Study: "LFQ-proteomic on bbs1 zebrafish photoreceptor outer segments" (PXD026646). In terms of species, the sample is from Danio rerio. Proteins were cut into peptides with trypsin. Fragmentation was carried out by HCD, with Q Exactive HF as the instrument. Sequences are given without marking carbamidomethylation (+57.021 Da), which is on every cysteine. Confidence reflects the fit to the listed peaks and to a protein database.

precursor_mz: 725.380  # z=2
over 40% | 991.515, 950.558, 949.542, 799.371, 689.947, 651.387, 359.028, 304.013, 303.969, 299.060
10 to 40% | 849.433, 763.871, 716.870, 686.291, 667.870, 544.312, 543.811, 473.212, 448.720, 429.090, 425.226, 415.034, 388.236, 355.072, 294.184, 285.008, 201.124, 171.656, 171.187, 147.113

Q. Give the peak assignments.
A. 147.113 (y1), 294.184 (y2), 448.720 (b8++), 543.811 (y9++), 544.312 (y9++ 13C), 651.387 (y5), 667.870 (y11++), 686.291 (b6), 716.870 (p-NH3++), 799.371 (b7), 949.542 (y8)

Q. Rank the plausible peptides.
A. DTFHGQLPFLFK (99%)

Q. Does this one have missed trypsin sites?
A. No missed sites.

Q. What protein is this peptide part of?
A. Mannose-6-phosphate isomerase (mpi, Q3ZB95), residues 88 to 99.

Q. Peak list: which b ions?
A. b6, b7 and b8.